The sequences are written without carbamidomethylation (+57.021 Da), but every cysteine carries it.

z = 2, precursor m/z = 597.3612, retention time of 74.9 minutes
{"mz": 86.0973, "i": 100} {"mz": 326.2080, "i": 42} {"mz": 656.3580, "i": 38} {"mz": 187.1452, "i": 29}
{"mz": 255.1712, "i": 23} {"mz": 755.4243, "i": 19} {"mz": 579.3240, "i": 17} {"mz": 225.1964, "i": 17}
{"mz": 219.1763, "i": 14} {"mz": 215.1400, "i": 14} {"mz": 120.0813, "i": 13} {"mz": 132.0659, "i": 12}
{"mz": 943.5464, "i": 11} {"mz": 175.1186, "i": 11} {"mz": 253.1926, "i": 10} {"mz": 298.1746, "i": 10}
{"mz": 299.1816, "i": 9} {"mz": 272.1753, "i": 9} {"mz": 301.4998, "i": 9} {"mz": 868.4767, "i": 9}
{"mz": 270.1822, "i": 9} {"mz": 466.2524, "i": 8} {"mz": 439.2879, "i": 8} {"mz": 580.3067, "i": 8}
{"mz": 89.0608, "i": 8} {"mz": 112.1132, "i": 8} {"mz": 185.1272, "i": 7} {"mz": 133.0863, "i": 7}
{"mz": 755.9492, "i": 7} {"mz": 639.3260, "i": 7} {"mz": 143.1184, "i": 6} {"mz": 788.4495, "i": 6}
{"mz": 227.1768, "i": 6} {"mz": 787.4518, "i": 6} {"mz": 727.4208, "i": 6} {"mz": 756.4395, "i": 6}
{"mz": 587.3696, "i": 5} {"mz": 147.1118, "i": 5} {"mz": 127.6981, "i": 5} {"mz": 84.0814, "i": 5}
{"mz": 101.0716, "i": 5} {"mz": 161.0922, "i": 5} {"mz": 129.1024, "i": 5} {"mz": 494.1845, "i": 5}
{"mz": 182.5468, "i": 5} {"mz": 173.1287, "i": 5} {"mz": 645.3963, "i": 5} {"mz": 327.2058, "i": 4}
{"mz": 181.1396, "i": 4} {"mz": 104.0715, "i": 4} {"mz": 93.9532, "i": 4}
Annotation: 86.10 imm(L/I), 175.12 y_1, 185.13 internal LA, 227.18 a_2, 255.17 b_2, 326.21 b_3, 439.29 b_4, 639.33 y_5-NH3, 656.36 y_5, 755.42 y_6
Proposed peptide: [Formyl]-ILALVPPWTR (confidence 90%)
Mods: formylation on the N-terminus; Explained intensity: 44%; Bond coverage: 5 of 9; Source protein: Elongator complex protein 3 (ELP3, Q9H9T3); Location: 352-361; Stretches of unproven order: I1-L2, P6-T9

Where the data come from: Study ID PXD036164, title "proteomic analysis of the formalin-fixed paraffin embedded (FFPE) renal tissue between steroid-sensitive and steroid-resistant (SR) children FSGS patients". Sample organism: Homo sapiens. Experimental condition: material: kidney biopsy, formalin-fixed paraffin-embedded; clinical group: focal segmental glomerulosclerosis (children). The proteins were cleaved with trypsin. Fragment spectra were generated by HCD and measured on Q Exactive HF.